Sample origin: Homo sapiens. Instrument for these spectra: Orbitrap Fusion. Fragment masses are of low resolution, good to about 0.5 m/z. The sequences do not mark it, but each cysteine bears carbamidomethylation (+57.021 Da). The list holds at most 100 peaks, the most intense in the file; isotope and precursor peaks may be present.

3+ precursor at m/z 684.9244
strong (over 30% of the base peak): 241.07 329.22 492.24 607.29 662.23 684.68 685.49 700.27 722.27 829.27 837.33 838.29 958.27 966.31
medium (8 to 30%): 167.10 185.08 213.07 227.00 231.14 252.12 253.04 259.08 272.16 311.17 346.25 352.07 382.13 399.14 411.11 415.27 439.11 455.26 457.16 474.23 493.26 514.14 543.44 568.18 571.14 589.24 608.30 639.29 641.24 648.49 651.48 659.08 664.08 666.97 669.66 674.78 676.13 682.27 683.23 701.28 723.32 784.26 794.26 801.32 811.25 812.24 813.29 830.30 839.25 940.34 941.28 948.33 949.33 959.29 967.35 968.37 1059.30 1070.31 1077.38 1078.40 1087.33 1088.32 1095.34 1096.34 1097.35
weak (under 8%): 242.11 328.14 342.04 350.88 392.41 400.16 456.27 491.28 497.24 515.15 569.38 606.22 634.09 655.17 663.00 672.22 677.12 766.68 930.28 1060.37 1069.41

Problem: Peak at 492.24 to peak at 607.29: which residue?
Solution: That is a gap of 115.05, so it matches aspartate (D) (residue mass 115.03).

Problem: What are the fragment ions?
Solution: y1-H2O (167.10), y1 (185.08), y2 (272.16), y3-H2O (311.17), y3 (329.22), b3-NH3 (382.13), b3 (399.14), b7²⁺ (415.27), y4-H2O (474.23), y4 (492.24), y4+i (493.26), b4-NH3 (497.24), b4 (514.14), b5 (571.14), y5-H2O (589.24), y5 (607.29), y5+i (608.30), a6 (672.22), b6-H2O (682.27), b6 (700.27), b6+i (701.28), y6 (722.27), y6+i (723.32), a7 (801.32), b7-H2O (811.25), b7-NH3 (812.24), b7-NH3+i (813.29), b7 (829.27), b7+i (830.30), y7 (837.33), y7+i (838.29), b8-H2O (940.34), b8 (958.27), y8 (966.31), y8+i (967.35), b9-H2O (1069.41), b9 (1087.33), b9+i (1088.32), y9 (1095.34)

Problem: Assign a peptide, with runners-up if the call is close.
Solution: FNHDGEEEEEDDDYGSR(+10.01) (99%)

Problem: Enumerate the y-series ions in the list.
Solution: y1, y2, y3, y4, y5, y6, y7, y8 and y9.

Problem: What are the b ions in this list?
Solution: b3, b4, b5, b6, b7, b8 and b9.